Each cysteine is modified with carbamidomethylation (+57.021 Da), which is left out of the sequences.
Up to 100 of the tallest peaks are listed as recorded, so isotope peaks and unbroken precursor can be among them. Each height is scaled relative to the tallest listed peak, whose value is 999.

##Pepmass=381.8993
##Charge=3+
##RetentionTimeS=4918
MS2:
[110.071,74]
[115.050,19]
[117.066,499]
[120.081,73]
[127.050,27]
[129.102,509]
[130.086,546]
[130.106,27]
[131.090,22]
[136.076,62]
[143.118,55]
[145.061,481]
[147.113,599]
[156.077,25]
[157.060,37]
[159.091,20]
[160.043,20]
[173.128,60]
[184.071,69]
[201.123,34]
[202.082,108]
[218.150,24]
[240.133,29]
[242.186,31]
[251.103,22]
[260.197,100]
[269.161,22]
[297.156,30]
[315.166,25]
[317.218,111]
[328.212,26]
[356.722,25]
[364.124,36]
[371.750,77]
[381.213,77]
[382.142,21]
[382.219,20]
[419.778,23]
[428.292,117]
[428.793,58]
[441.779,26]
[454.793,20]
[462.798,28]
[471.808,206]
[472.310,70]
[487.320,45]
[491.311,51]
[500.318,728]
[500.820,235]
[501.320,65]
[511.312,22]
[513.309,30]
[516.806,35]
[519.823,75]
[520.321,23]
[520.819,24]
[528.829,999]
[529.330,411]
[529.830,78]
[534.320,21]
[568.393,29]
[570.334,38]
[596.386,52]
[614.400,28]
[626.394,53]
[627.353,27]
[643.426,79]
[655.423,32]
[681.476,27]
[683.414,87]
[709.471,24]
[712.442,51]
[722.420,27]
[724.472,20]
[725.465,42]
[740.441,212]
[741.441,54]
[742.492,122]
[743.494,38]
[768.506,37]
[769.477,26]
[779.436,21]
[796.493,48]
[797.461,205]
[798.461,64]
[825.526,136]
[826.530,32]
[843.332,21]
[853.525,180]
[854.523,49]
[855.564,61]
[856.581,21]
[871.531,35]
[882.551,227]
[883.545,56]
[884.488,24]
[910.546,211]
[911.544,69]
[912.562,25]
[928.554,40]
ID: SGGSLVRGLGLK
P(correct): 0.99
Molecular formula: C49H90N16O15; Mass error: -0.9 ppm; Explained intensity: 69%; Species: Homo sapiens; Observed mass: 1142.676 Da; Residues whose order the peaks leave open: G8-L9
Peak annotations:
115.050  int GG
117.066  a2
127.050  b2-H2O
129.102  y1-H2O
130.086  y1-NH3
130.106  y1-H2O 13C
131.090  y1-NH3 13C
145.061  b2
147.113  y1
173.128  int SL-CO
184.071  b3-H2O
201.123  int SL
202.082  b3
242.186  y2-H2O
260.197  y2
315.166  int GGSL
317.218  y3
371.750  y7 2+
419.778  y8-NH3 2+
428.292  y8 2+
428.793  y8 2+ 13C
462.798  y9-H2O 2+
471.808  y9 2+
472.310  y9 2+ 13C
487.320  y5
491.311  y10-H2O 2+
500.318  y10 2+
500.820  y10 2+ 13C
501.320  y10 2+ 13C2
519.823  y11-H2O 2+
520.321  y11-H2O 2+ 13C
520.819  y11-H2O 2+ 13C2
528.829  y11 2+
529.330  y11 2+ 13C
529.830  y11 2+ 13C2
626.394  y6-NH3
643.426  y6
725.465  y7-NH3
742.492  y7
743.494  y7 13C
884.488  b10

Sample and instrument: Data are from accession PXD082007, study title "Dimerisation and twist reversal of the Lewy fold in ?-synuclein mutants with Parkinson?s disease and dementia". The sample comes from Homo sapiens. Experimental condition: material: brain; extract: sarkosyl-insoluble fraction; clinical group: Parkinson's disease; method: label-free LC-MS/MS, Q Exactive Plus. Digestion: trypsin. The technique used to fragment the peptides was HCD.